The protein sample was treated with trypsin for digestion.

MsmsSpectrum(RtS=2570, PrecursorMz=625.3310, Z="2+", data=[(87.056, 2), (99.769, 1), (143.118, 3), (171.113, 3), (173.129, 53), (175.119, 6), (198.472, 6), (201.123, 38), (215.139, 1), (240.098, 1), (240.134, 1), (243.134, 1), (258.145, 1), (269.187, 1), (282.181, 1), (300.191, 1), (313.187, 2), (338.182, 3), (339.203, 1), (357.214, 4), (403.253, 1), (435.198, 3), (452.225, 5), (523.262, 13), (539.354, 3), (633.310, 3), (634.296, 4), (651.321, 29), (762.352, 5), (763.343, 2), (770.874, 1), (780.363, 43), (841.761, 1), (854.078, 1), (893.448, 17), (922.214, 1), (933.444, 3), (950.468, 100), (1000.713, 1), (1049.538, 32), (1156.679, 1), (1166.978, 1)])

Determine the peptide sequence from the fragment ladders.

Charge 2+ and m/z 625.3310 put the neutral mass of the precursor at 1248.647 Da.

y series, reading in from the C-terminus, initial value water plus a proton (19.018):
y1 175.119: +156.101 = R
y2 338.182: +163.063 = Y
y3 452.225: +114.043 = N
y4 523.262: +71.037 = A
y5 651.321: +128.059 = Q
y6 780.363: +129.042 = E
y7 893.448: +113.085 = L/I
y8 950.468: +57.020 = G
y9 1049.538: +99.070 = V
From the last y ion up to MH+: 200.12 = possibly L/I + S, or T + V (order not shown)

The b ions, taken from the N-terminus, build up from a proton (1.007):
b2 201.123: +200.116 = possibly L/I + S, or T + V (order not shown)
b3 300.191: +99.068 = V
b4 357.214: +57.023 = G

These singly charged ions give only part of the sequence: [gap 200.116]VGLEQANYR. L stands for leucine or isoleucine, which have the same mass.

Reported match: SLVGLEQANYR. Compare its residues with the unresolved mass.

SL weighs 200.116, for the gap of 200.116.
The whole peptide comes to 1248.646 Da, against 1248.647 measured.

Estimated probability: 0.99
Peak identities:
y1: 175.119
y2: 338.182
y3: 452.225
y4: 523.262
y5: 651.321
y6: 780.363
y7: 893.448
y8: 950.468
y9: 1049.538
b2: 201.123
b3: 300.191
b4: 357.214
y3-17: 435.198
y5-17: 634.296
y6-18: 762.352
y6-17: 763.343
y8-17: 933.444
b3-18: 282.181
b4-18: 339.203
a2: 173.129
int. GL-28: 143.118
int. GL: 171.113
int. LE-28: 215.139
int. LE: 243.134
immonium N: 87.056